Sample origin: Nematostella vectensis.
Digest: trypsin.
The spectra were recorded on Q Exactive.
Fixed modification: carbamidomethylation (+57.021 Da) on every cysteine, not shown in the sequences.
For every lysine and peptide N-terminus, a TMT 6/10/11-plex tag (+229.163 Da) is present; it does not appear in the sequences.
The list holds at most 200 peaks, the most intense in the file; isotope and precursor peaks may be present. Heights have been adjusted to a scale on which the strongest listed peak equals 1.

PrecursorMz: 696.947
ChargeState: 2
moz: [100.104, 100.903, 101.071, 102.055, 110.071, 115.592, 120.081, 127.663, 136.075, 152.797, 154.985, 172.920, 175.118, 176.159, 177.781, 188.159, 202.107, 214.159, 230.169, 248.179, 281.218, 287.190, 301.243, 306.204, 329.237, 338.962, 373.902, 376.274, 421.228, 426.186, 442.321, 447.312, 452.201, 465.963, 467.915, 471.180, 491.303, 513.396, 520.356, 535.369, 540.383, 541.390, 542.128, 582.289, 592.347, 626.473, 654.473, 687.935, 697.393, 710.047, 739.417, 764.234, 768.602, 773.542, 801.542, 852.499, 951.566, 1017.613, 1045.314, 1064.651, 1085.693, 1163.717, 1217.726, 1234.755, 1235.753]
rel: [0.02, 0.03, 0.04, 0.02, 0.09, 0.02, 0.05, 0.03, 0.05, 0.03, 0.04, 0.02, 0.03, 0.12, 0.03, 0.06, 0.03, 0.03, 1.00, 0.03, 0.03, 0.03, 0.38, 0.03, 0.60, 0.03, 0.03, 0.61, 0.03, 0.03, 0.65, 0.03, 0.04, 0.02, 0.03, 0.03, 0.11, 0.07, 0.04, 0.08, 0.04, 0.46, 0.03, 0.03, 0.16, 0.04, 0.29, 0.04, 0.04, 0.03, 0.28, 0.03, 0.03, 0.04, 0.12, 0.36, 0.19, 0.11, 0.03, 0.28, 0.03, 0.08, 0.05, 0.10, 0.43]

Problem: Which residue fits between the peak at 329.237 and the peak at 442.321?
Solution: Taking the difference yields 113.084, in agreement with leucine or isoleucine (L/I), residue mass 113.084.

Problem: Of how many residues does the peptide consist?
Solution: Residue count: 8.

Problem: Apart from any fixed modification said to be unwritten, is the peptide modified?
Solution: None.

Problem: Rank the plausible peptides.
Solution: VLVLFTDK
Estimated confidence: 99%
Other candidates: none

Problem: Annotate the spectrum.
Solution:
cleaved tag 230.169
b(2) 442.321
y(1) 376.274
b(1) 329.237
b(3) 541.390
a(1) 301.243
y(5) 852.499
b(4) 654.473
y(7) 1064.651
y(4) 739.417
y(6) 951.566
y(3) 592.347
b(5) 801.542
y(2) 491.303
b(7) 1017.613
a(3) 513.396
Imm-F 120.081
a(5) 773.542
precursor-H2O^2 687.935
a(4) 626.473